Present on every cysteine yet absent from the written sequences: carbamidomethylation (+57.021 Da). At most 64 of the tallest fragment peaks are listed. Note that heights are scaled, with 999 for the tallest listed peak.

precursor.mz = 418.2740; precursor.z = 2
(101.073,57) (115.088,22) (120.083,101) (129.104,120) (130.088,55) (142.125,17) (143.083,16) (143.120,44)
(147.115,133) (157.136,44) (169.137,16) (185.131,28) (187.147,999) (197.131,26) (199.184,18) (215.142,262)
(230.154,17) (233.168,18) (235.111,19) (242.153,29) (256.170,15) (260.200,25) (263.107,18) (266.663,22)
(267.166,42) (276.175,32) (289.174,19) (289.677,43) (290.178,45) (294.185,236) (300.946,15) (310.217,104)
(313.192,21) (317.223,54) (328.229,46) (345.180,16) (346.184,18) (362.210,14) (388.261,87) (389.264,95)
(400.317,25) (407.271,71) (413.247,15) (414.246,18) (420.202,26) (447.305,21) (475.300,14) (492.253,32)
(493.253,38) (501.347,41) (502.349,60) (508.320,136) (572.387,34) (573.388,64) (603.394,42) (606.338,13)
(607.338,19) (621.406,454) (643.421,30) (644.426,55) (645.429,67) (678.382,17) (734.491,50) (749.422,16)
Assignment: TLLTIFK
Conf.: 99%
Molecular formula: C41H70N8O10
Theoretical neutral mass: 834.5215 Da
Matched intensity: 66%
Protein: Uncharacterized protein (CNY62_02905, A0A291BW23)
Protein positions: 512-518
Organism: Brochothrix thermosphacta
Observed mass: 834.533 Da
Residues the ladder does not order: none
Fragment matches: y1 = 147.115 | y2 = 294.185 | y3 = 407.271 | y4 = 508.320 | y5 = 621.406 | y6 = 734.491 | b2 = 215.142 | b3 = 328.229 | y1-H2O = 129.104 | y1-NH3 = 130.088 | y2-H2O = 276.175 | y5-H2O = 603.394 | b2-H2O = 197.131 | b3-H2O = 310.217 | a2 = 187.147 | internal TIF = 362.210 | internal LTIF = 475.300 | F immonium = 120.083

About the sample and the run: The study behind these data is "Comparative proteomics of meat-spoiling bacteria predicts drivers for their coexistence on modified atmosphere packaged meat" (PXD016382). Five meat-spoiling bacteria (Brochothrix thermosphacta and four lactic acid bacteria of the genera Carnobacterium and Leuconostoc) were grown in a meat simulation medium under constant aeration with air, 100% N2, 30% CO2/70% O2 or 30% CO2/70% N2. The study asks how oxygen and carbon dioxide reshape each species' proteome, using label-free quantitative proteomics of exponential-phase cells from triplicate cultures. For digestion, trypsin was used. These are HCD spectra acquired on Q Exactive HF-X.